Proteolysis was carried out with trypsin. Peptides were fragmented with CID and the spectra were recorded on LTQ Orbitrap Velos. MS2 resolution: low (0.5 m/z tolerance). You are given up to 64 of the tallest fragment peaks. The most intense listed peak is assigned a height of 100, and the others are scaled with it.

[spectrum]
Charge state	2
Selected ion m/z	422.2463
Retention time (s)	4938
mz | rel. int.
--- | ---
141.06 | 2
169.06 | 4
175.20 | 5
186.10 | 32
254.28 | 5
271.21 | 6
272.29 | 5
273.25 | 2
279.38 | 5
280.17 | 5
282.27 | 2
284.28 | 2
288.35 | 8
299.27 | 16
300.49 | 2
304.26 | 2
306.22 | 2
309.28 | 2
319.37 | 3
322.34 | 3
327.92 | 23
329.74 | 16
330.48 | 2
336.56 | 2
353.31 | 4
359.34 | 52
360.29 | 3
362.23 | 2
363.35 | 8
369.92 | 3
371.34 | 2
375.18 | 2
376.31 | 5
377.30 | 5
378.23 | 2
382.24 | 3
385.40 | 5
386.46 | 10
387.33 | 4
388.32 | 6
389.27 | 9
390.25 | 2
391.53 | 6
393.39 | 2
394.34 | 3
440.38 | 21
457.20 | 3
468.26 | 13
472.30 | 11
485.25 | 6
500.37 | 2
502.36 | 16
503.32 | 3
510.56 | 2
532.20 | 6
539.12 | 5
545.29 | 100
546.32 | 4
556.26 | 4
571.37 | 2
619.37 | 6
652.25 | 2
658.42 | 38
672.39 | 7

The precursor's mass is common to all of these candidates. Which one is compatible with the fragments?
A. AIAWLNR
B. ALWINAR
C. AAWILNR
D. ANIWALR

The answer is D, ANIWALR. Matched b and y ions per candidate: 3 for A, 5 for B, 2 for C and 12 for D.

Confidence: almost certain
Peak assignments: y4 545.29, y3 359.34, y5 658.42, b2 186.10, b3 299.27, y5^2 329.74, b4-NH3 468.26, y2 288.35, b4 485.25, y1 175.20, y4 M+1 546.32, b2-NH3 169.06, b5 556.26, y3 M+1 360.29, b3-NH3 282.27